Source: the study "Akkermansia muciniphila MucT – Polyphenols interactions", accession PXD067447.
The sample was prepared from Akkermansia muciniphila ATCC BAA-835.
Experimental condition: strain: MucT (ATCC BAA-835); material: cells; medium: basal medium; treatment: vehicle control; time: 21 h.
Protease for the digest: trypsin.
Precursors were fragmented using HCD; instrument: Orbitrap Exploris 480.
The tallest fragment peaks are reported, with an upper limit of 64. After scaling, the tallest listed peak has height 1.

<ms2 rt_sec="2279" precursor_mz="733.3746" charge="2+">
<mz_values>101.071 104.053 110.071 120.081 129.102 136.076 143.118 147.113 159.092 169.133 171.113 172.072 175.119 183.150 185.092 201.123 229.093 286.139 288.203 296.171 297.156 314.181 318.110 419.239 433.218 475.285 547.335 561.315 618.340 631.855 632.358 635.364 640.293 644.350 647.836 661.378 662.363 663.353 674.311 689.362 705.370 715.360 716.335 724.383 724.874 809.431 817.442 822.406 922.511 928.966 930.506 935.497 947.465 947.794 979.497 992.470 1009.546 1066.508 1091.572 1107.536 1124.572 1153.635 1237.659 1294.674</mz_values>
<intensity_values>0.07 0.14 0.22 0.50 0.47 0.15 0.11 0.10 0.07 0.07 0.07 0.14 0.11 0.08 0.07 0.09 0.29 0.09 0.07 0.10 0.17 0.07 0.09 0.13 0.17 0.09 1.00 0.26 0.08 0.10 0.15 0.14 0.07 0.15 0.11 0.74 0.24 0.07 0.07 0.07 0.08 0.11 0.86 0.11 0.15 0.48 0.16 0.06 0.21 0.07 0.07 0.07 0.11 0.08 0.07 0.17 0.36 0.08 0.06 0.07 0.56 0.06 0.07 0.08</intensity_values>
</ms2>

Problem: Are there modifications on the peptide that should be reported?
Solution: No, none to report.

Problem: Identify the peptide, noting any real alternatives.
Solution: GNGLDSLFDPFRK
P(correct): 99%

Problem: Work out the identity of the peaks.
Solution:
120.081 imm F
129.102 y1-H2O
143.118 int GL-CO
147.113 y1
171.113 int GL
172.072 b2
201.123 int SL
229.093 b3
286.139 int GLD
547.335 y4
640.293 b7-NH3
644.350 y5-H2O
662.363 y5
809.431 y6
922.511 y7
1009.546 y8
1124.572 y9
1237.659 y10
1294.674 y11

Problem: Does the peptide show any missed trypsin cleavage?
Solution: 1 left uncut: after R12.